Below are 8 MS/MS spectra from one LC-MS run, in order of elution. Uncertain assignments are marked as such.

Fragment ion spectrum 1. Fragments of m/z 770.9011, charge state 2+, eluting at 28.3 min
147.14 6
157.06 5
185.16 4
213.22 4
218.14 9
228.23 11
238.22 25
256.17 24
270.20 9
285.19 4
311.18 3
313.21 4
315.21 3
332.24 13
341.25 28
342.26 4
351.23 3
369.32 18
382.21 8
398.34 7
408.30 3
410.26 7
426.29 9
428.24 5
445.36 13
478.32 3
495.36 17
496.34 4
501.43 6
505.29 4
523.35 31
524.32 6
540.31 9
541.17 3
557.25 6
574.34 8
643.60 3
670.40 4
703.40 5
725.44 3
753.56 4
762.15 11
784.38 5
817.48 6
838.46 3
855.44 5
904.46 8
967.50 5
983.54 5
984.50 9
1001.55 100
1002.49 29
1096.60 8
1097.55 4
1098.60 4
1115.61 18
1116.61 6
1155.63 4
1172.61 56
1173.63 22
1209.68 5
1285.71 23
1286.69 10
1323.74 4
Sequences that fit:
1) (fo)-KVLGNPSNEELNAK [90%]
Ion assignments:
147.14 6 y1
157.06 5 b1
185.16 4 unassigned
213.22 4 unassigned
218.14 9 y2
228.23 11 a2
238.22 25 b2-H2O
256.17 24 b2
270.20 9 unassigned
285.19 4 unassigned
311.18 3 unassigned
313.21 4 unassigned
315.21 3 y3-NH3
332.24 13 y3
341.25 28 a3
342.26 4 unassigned
351.23 3 b3-H2O
369.32 18 b3
382.21 8 unassigned
398.34 7 a4
408.30 3 b4-H2O
410.26 7 unassigned
426.29 9 b4
428.24 5 y4-NH3
445.36 13 y4
478.32 3 unassigned
495.36 17 unassigned
496.34 4 unassigned
501.43 6 y9 2+
505.29 4 unassigned
523.35 31 b5-NH3
524.32 6 b5-NH3 M+1
540.31 9 b5
541.17 3 b5 M+1
557.25 6 y5-NH3
574.34 8 y5
643.60 3 y12 2+
670.40 4 unassigned
703.40 5 y6
725.44 3 unassigned
753.56 4 unassigned
762.15 11 prec-H2O 2+
784.38 5 unassigned
817.48 6 y7
838.46 3 b8
855.44 5 unassigned
904.46 8 y8
967.50 5 b9
983.54 5 y9-H2O
984.50 9 y9-NH3
1001.55 100 y9
1002.49 29 y9 M+1
1096.60 8 b10
1097.55 4 unassigned
1098.60 4 y10-NH3
1115.61 18 y10
1116.61 6 y10 M+1
1155.63 4 y11-NH3
1172.61 56 y11
1173.63 22 y11 M+1
1209.68 5 b11
1285.71 23 y12
1286.69 10 y12 M+1
1323.74 4 b12

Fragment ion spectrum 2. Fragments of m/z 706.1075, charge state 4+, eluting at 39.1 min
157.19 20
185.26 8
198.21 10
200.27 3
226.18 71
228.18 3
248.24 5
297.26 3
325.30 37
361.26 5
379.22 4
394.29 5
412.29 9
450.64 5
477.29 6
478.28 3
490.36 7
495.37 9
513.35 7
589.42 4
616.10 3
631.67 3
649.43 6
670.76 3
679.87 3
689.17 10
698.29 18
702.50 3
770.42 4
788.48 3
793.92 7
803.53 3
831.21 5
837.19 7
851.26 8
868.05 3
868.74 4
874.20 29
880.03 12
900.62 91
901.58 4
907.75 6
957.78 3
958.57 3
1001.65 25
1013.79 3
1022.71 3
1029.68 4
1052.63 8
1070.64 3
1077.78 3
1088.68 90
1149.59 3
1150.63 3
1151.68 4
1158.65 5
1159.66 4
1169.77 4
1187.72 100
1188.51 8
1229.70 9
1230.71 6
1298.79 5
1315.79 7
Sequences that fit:
1) ALQEAHQQTLDDLQAEEDKVN(-nh3)TLTK [25%]
2) ALQEAHQQTLDDLQ(-nh3)AEEDKVNTLTK [5%]
3) something else [70%]
The fragments leave the site open.
Ion assignments (first sequence):
157.19 20 a2 or b3 2+
185.26 8 b2
198.21 10 unassigned
200.27 3 unassigned
226.18 71 unassigned
228.18 3 unassigned
248.24 5 y2
297.26 3 unassigned
325.30 37 unassigned
361.26 5 y3
379.22 4 unassigned
394.29 5 unassigned
412.29 9 unassigned
450.64 5 unassigned
477.29 6 unassigned
478.28 3 unassigned
490.36 7 unassigned
495.37 9 b5-H2O
513.35 7 b5
589.42 4 unassigned
616.10 3 unassigned
631.67 3 unassigned
649.43 6 unassigned
670.76 3 unassigned
679.87 3 y12 2+
689.17 10 unassigned
698.29 18 unassigned
702.50 3 unassigned
770.42 4 unassigned
788.48 3 unassigned
793.92 7 y14 2+
803.53 3 unassigned
831.21 5 unassigned
837.19 7 unassigned
851.26 8 unassigned
868.05 3 unassigned
868.74 4 unassigned
874.20 29 y23-H2O 3+ or y23-NH3 3+
880.03 12 y23 3+
900.62 91 unassigned
901.58 4 unassigned
907.75 6 unassigned
957.78 3 unassigned
958.57 3 y17 2+
1001.65 25 unassigned
1013.79 3 unassigned
1022.71 3 y18 2+
1029.68 4 unassigned
1052.63 8 unassigned
1070.64 3 unassigned
1077.78 3 unassigned
1088.68 90 unassigned
1149.59 3 unassigned
1150.63 3 unassigned
1151.68 4 unassigned
1158.65 5 unassigned
1159.66 4 unassigned
1169.77 4 unassigned
1187.72 100 unassigned
1188.51 8 unassigned
1229.70 9 unassigned
1230.71 6 unassigned
1298.79 5 unassigned
1315.79 7 unassigned

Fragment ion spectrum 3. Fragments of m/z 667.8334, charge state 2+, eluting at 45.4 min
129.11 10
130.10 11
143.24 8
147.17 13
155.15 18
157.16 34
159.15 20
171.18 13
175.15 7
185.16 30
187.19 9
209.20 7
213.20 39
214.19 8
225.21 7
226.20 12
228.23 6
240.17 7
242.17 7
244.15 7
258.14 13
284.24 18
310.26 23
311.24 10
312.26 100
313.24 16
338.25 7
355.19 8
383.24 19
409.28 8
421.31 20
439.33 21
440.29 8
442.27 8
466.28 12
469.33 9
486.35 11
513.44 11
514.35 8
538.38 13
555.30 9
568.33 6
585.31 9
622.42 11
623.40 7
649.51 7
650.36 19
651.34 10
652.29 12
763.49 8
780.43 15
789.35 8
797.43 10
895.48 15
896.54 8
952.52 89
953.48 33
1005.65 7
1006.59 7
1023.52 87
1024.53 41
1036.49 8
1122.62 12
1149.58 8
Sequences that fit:
1) (fo)-AIVAGDQNVEYK [90%]
Ion assignments:
129.11 10 y1-H2O
130.10 11 y1-NH3
143.24 8 unassigned
147.17 13 y1
155.15 18 unassigned
157.16 34 unassigned
159.15 20 unassigned
171.18 13 unassigned
175.15 7 unassigned
185.16 30 a2
187.19 9 unassigned
209.20 7 unassigned
213.20 39 b2
214.19 8 unassigned
225.21 7 unassigned
226.20 12 unassigned
228.23 6 unassigned
240.17 7 unassigned
242.17 7 unassigned
244.15 7 unassigned
258.14 13 unassigned
284.24 18 a3
310.26 23 y2
311.24 10 unassigned
312.26 100 b3
313.24 16 unassigned
338.25 7 unassigned
355.19 8 a4
383.24 19 b4
409.28 8 unassigned
421.31 20 y3-H2O
439.33 21 y3
440.29 8 b5
442.27 8 unassigned
466.28 12 unassigned
469.33 9 unassigned
486.35 11 unassigned
513.44 11 unassigned
514.35 8 unassigned
538.38 13 y4
555.30 9 b6
568.33 6 unassigned
585.31 9 unassigned
622.42 11 unassigned
623.40 7 unassigned
649.51 7 unassigned
650.36 19 unassigned
651.34 10 unassigned
652.29 12 y5
763.49 8 y6-NH3
780.43 15 y6
789.35 8 unassigned
797.43 10 b8
895.48 15 y7
896.54 8 b9
952.52 89 y8
953.48 33 y8 M+1
1005.65 7 y9-H2O
1006.59 7 unassigned
1023.52 87 y9
1024.53 41 y9 M+1
1036.49 8 unassigned
1122.62 12 y10
1149.58 8 unassigned

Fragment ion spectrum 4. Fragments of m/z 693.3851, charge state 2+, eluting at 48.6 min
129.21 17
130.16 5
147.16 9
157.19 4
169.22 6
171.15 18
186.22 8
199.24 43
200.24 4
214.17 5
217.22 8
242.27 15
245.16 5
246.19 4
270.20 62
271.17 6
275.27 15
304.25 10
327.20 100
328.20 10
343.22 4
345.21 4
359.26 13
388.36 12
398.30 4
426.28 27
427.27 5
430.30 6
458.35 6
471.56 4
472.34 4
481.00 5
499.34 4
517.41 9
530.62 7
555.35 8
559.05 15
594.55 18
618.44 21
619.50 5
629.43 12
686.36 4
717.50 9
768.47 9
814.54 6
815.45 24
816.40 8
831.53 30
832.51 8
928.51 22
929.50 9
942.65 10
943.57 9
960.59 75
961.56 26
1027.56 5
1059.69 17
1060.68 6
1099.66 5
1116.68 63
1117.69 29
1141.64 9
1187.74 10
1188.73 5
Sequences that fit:
1) (fo)-GLAGVENVTELKK [90%]
Ion assignments:
129.21 17 y1-H2O
130.16 5 unassigned
147.16 9 y1
157.19 4 unassigned
169.22 6 unassigned
171.15 18 a2
186.22 8 unassigned
199.24 43 b2
200.24 4 unassigned
214.17 5 unassigned
217.22 8 unassigned
242.27 15 a3
245.16 5 unassigned
246.19 4 unassigned
270.20 62 b3
271.17 6 unassigned
275.27 15 y2
304.25 10 unassigned
327.20 100 b4
328.20 10 unassigned
343.22 4 unassigned
345.21 4 unassigned
359.26 13 y6 2+
388.36 12 y3
398.30 4 a5
426.28 27 b5
427.27 5 b5 M+1
430.30 6 unassigned
458.35 6 unassigned
471.56 4 unassigned
472.34 4 unassigned
481.00 5 y8 2+
499.34 4 y4-H2O
517.41 9 y4
530.62 7 unassigned
555.35 8 b6
559.05 15 y10 2+
594.55 18 y11 2+
618.44 21 y5
619.50 5 y5 M+1
629.43 12 unassigned
686.36 4 unassigned
717.50 9 y6
768.47 9 b8
814.54 6 y7-NH3
815.45 24 unassigned
816.40 8 unassigned
831.53 30 y7
832.51 8 y7 M+1
928.51 22 unassigned
929.50 9 unassigned
942.65 10 y8-H2O
943.57 9 unassigned
960.59 75 y8
961.56 26 y8 M+1
1027.56 5 unassigned
1059.69 17 y9
1060.68 6 y9 M+1
1099.66 5 y10-NH3
1116.68 63 y10
1117.69 29 y10 M+1
1141.64 9 unassigned
1187.74 10 y11
1188.73 5 y11 M+1

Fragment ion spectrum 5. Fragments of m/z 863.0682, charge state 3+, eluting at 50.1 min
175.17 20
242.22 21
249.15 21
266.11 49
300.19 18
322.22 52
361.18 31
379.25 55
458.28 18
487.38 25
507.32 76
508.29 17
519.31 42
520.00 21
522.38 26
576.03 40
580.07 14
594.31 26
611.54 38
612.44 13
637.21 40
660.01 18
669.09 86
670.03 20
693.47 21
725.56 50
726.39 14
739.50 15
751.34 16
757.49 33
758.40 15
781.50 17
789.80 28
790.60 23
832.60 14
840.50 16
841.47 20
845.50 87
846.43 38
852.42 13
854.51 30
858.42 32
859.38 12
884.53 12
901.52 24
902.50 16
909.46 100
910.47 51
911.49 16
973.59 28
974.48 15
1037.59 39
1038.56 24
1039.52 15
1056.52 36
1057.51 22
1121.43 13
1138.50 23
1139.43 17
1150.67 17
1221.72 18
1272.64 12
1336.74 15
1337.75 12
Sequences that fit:
1) HQIQSYTC(triox)EIDALKGTNDSLM(ox)R [90%]
Ion assignments:
175.17 20 y1
242.22 21 unassigned
249.15 21 b2-NH3
266.11 49 b2
300.19 18 unassigned
322.22 52 y2
361.18 31 unassigned
379.25 55 b3
458.28 18 unassigned
487.38 25 unassigned
507.32 76 b4
508.29 17 b4 M+1
519.31 42 y9 2+
520.00 21 unassigned
522.38 26 y4
576.03 40 y10 2+
580.07 14 unassigned
594.31 26 b5
611.54 38 y11 2+
612.44 13 unassigned
637.21 40 y5
660.01 18 unassigned
669.09 86 y12 2+
670.03 20 unassigned
693.47 21 unassigned
725.56 50 y13 2+
726.39 14 unassigned
739.50 15 unassigned
751.34 16 y6
757.49 33 b6
758.40 15 b6 M+1
781.50 17 unassigned
789.80 28 y14 2+
790.60 23 unassigned
832.60 14 unassigned
840.50 16 unassigned
841.47 20 b7-NH3
845.50 87 unassigned
846.43 38 unassigned
852.42 13 y7
854.51 30 unassigned
858.42 32 b7
859.38 12 b7 M+1
884.53 12 unassigned
901.52 24 unassigned
902.50 16 unassigned
909.46 100 y8
910.47 51 y8 M+1
911.49 16 unassigned
973.59 28 unassigned
974.48 15 unassigned
1037.59 39 y9
1038.56 24 y9 M+1
1039.52 15 unassigned
1056.52 36 unassigned
1057.51 22 unassigned
1121.43 13 b9-NH3
1138.50 23 b9
1139.43 17 b9 M+1
1150.67 17 y10
1221.72 18 y11
1272.64 12 unassigned
1336.74 15 y12
1337.75 12 y12 M+1

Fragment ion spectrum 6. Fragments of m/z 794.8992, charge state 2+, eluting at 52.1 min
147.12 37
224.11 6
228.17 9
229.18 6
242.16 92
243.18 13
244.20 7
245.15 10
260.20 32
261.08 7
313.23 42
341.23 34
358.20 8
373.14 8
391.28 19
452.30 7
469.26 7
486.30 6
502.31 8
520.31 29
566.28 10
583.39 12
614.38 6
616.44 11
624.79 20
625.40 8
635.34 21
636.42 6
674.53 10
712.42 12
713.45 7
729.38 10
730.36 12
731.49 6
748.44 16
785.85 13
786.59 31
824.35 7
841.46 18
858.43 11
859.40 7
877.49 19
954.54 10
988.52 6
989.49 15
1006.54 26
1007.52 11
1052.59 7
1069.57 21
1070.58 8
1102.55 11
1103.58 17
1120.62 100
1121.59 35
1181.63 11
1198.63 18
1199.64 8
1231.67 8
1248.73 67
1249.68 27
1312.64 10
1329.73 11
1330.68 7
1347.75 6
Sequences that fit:
1) (fo)-VNVKNEEIDEMIK [90%]
Ion assignments:
147.12 37 y1
224.11 6 b2-H2O
228.17 9 unassigned
229.18 6 unassigned
242.16 92 b2
243.18 13 unassigned
244.20 7 unassigned
245.15 10 unassigned
260.20 32 y2
261.08 7 unassigned
313.23 42 a3
341.23 34 b3
358.20 8 unassigned
373.14 8 unassigned
391.28 19 y3
452.30 7 b4-NH3
469.26 7 b4
486.30 6 unassigned
502.31 8 y4-H2O
520.31 29 y4
566.28 10 b5-NH3
583.39 12 b5
614.38 6 unassigned
616.44 11 unassigned
624.79 20 y10 2+
625.40 8 unassigned
635.34 21 y5
636.42 6 y5 M+1
674.53 10 y11 2+
712.42 12 b6
713.45 7 unassigned
729.38 10 unassigned
730.36 12 y6-H2O
731.49 6 unassigned
748.44 16 y6
785.85 13 prec-H2O 2+
786.59 31 unassigned
824.35 7 b7-NH3
841.46 18 b7
858.43 11 unassigned
859.40 7 unassigned
877.49 19 y7
954.54 10 b8
988.52 6 y8-H2O
989.49 15 y8-NH3
1006.54 26 y8
1007.52 11 y8 M+1
1052.59 7 b9-NH3
1069.57 21 b9
1070.58 8 b9 M+1
1102.55 11 y9-H2O
1103.58 17 y9-NH3
1120.62 100 y9
1121.59 35 y9 M+1
1181.63 11 b10-NH3
1198.63 18 b10
1199.64 8 b10 M+1
1231.67 8 y10-NH3
1248.73 67 y10
1249.68 27 y10 M+1
1312.64 10 b11-NH3
1329.73 11 b11 or y11-H2O
1330.68 7 unassigned
1347.75 6 y11

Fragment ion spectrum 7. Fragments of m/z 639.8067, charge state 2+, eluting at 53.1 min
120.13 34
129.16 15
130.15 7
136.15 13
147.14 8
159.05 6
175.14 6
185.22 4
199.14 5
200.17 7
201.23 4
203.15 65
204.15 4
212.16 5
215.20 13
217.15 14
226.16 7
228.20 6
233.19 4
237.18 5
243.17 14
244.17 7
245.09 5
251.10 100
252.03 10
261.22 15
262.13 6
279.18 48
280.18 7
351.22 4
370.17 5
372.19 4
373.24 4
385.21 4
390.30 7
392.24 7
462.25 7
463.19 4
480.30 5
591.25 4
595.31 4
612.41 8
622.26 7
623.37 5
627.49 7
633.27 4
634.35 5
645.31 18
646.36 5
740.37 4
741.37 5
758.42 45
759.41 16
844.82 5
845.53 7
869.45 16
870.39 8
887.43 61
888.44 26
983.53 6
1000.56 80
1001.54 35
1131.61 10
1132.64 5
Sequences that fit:
1) FMIELD(-h2o)GTENK [50%]
2) FMIELDGT(-h2o)ENK [35%]
3) something else [15%]
The fragments leave the site open.
Ion assignments (first sequence):
120.13 34 unassigned
129.16 15 y1-H2O
130.15 7 unassigned
136.15 13 unassigned
147.14 8 y1
159.05 6 unassigned
175.14 6 unassigned
185.22 4 unassigned
199.14 5 unassigned
200.17 7 unassigned
201.23 4 unassigned
203.15 65 unassigned
204.15 4 unassigned
212.16 5 unassigned
215.20 13 unassigned
217.15 14 unassigned
226.16 7 unassigned
228.20 6 unassigned
233.19 4 unassigned
237.18 5 unassigned
243.17 14 y2-H2O
244.17 7 unassigned
245.09 5 unassigned
251.10 100 a2
252.03 10 unassigned
261.22 15 y2
262.13 6 unassigned
279.18 48 b2
280.18 7 unassigned
351.22 4 unassigned
370.17 5 unassigned
372.19 4 y3-H2O
373.24 4 unassigned
385.21 4 unassigned
390.30 7 y3
392.24 7 b3
462.25 7 unassigned
463.19 4 unassigned
480.30 5 unassigned
591.25 4 unassigned
595.31 4 unassigned
612.41 8 unassigned
622.26 7 unassigned
623.37 5 unassigned
627.49 7 unassigned
633.27 4 unassigned
634.35 5 b5
645.31 18 y6
646.36 5 y6 M+1
740.37 4 y7-H2O
741.37 5 y7-NH3
758.42 45 y7
759.41 16 y7 M+1
844.82 5 unassigned
845.53 7 unassigned
869.45 16 y8-H2O
870.39 8 unassigned
887.43 61 y8
888.44 26 y8 M+1
983.53 6 y9-NH3
1000.56 80 y9
1001.54 35 y9 M+1
1131.61 10 y10
1132.64 5 unassigned

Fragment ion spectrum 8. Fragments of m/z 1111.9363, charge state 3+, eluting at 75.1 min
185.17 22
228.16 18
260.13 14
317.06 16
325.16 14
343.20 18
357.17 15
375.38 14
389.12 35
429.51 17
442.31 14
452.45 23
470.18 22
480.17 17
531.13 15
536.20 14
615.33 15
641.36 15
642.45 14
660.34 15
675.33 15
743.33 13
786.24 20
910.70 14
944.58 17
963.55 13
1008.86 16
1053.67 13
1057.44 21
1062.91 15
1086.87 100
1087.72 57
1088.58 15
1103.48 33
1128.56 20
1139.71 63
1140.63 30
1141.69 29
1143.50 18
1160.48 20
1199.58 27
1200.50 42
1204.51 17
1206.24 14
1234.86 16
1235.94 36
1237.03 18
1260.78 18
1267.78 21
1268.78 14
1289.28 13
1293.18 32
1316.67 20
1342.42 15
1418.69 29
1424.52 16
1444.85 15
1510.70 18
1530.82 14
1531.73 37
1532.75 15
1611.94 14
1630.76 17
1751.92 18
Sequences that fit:
1) SSVTLYVNAPEPPQVLQELQ(deam)PVTVQSGKPAR [35%]
2) SSVTLYVNAPEPPQVLQELQPVTVQSGKPAR picked at isotope +1 [25%]
3) SSVTLYVNAPEPPQVLQ(deam)ELQPVTVQSGKPAR [10%]
4) SSVTLYVNAPEPPQVLQELQPVTVQ(deam)SGKPAR [5%]
5) something else [25%]
Ion assignments (first sequence):
185.17 22 unassigned
228.16 18 y2-H2O
260.13 14 unassigned
317.06 16 unassigned
325.16 14 y3-H2O
343.20 18 y3
357.17 15 b4-H2O
375.38 14 b4
389.12 35 unassigned
429.51 17 unassigned
442.31 14 unassigned
452.45 23 unassigned
470.18 22 b5-H2O
480.17 17 unassigned
531.13 15 unassigned
536.20 14 unassigned
615.33 15 y6
641.36 15 unassigned
642.45 14 unassigned
660.34 15 unassigned
675.33 15 unassigned
743.33 13 y7
786.24 20 unassigned
910.70 14 unassigned
944.58 17 unassigned
963.55 13 unassigned
1008.86 16 unassigned
1053.67 13 unassigned
1057.44 21 unassigned
1062.91 15 unassigned
1086.87 100 y20 2+
1087.72 57 unassigned
1088.58 15 unassigned
1103.48 33 unassigned
1128.56 20 unassigned
1139.71 63 y11
1140.63 30 y11 M+1
1141.69 29 unassigned
1143.50 18 b11-H2O
1160.48 20 unassigned
1199.58 27 unassigned
1200.50 42 y22 2+
1204.51 17 unassigned
1206.24 14 unassigned
1234.86 16 unassigned
1235.94 36 y23 2+
1237.03 18 unassigned
1260.78 18 unassigned
1267.78 21 unassigned
1268.78 14 unassigned
1289.28 13 unassigned
1293.18 32 y24 2+
1316.67 20 unassigned
1342.42 15 y25 2+
1418.69 29 unassigned
1424.52 16 unassigned
1444.85 15 unassigned
1510.70 18 y14
1530.82 14 y28 2+
1531.73 37 unassigned
1532.75 15 unassigned
1611.94 14 unassigned
1630.76 17 unassigned
1751.92 18 y16

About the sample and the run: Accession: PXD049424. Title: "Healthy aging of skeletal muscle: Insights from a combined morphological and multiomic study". This sample is of Homo sapiens origin. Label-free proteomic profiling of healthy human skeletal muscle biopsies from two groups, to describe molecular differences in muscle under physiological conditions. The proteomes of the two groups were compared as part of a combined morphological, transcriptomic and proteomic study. Experimental condition: material: skeletal muscle biopsy; clinical group: healthy (no neuromuscular disorder); extract: whole tissue protein lysate, tryptic digest. Protease for the digest: trypsin. Peptides were fragmented with HCD and the spectra were recorded on Orbitrap Fusion Lumos. MS2 resolution: low (0.5 m/z tolerance).